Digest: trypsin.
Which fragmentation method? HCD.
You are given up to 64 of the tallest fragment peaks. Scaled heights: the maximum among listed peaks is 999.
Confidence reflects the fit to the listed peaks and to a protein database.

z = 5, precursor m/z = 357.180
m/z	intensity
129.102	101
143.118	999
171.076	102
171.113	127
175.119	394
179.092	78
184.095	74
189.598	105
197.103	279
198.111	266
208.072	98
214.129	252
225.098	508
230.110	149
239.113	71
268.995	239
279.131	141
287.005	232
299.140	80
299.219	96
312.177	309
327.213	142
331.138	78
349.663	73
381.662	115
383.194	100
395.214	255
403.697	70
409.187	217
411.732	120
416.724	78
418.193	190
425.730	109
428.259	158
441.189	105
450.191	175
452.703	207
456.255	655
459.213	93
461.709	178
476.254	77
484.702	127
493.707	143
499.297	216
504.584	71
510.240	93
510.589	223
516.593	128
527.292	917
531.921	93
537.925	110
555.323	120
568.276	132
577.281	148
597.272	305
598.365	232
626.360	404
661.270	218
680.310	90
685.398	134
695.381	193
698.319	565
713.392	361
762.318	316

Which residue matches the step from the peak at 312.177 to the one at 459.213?
The gap amounts to 147.036; the matching residue is methionine (M) with oxidation at residue mass 147.035.

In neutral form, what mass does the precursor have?
Neutral mass = 5 × (m/z − 1.00728) = 1780.864 Da.

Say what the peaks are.
- 143.118: a2
- 171.113: b2
- 175.119: y1
- 198.111: y3-CH4SO^2
- 230.110: y3^2
- 299.140: y5-CH4SO^2
- 312.177: y2
- 327.213: int GRL
- 331.138: y5^2
- 349.663: y6-CH4SO^2
- 381.662: y6^2
- 395.214: y3-CH4SO
- 418.193: y7-CH4SO^2
- 441.189: y7-H2O^2
- 450.191: y7^2
- 456.255: int GRLE
- 459.213: y3
- 461.709: y8-CH4SO^2
- 484.702: y8-H2O^2
- 493.707: y8^2
- 510.240: y4-CH4SO
- 537.925: y14^3
- 597.272: y5-CH4SO
- 598.365: a6
- 626.360: b6
- 661.270: y5
- 698.319: y6-CH4SO
- 762.318: y6

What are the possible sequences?
  AVGRLEAVSHTSDM[+15.9949]HR (near certain)

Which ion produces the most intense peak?
m/z 143.118 is assigned as a2, that is, the first 2 residues (AV), charge 1+, minus CO.

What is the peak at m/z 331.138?
The annotation at m/z 331.138 is y5^2, which stands for the last 5 residues (SDMHR), charge 2+.